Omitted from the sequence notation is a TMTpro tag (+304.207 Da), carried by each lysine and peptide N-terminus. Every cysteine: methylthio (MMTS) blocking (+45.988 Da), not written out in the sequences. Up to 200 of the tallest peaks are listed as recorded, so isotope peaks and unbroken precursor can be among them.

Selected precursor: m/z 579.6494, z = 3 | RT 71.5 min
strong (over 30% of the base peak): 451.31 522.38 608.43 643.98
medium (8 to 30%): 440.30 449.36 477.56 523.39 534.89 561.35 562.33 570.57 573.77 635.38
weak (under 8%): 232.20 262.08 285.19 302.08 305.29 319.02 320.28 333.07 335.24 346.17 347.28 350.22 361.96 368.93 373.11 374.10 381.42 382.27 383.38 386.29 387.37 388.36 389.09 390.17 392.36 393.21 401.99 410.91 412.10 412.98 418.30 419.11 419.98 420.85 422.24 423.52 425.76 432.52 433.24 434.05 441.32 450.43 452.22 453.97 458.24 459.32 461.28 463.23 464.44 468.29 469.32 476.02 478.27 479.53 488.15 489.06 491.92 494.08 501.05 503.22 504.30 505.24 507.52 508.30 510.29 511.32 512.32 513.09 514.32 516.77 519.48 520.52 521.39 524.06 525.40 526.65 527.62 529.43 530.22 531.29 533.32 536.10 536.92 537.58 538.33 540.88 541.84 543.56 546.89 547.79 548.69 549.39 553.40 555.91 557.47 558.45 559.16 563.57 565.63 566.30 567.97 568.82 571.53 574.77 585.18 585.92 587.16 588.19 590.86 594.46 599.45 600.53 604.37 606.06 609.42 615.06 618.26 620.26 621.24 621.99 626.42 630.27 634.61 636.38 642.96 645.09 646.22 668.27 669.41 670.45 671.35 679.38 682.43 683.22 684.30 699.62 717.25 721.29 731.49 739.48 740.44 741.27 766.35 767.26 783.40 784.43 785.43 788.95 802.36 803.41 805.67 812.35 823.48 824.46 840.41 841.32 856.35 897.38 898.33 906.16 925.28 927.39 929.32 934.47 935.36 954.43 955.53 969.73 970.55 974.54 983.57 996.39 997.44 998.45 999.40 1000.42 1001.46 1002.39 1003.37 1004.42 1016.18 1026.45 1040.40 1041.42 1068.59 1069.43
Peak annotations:
y1: 451.31
y2: 522.38
y3: 669.41
y4: 783.40
y5: 840.41
y5++: 420.85
b4: 683.22
b5: 784.43
b6: 897.38
b6++: 449.36
b7: 954.43
b8++: 534.89
b9++: 608.43
b10++: 643.98
y5-NH3: 823.48
b6-H2O++: 440.30
y6++ or b7++: 477.56
parent-H2O+++: 573.77
y1 iso1: 452.22
y2 iso1: 523.39
y3 iso1: 670.45
b4 iso1: 684.30
b5 iso1: 785.43
y5-NH3 iso1: 824.46
y5 iso1: 841.32
b6 iso1: 898.33
b7 iso1: 955.53
Best candidate: GCTATLGNFAK, 99%
Mods: only the fixed ones
Formula: C63[13C]14H127N15[15N]4O21S2
Error: +1.0 ppm
Matched intensity: 59%
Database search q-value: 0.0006
From protein: Small ribosomal subunit protein uS5 (RPS2, P15880)
Residues: 228-238

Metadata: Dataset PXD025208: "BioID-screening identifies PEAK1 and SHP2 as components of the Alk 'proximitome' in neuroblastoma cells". Species sampled: Homo sapiens. Conditions of this sample: strain: neuroblastoma cell line expressing inducible ALK-BirA*; material: cells; extract: streptavidin pull-down of biotinylated proteins. The digestion used trypsin. Setup: Orbitrap Fusion Lumos, CID. MS2 resolution: low (0.5 m/z tolerance).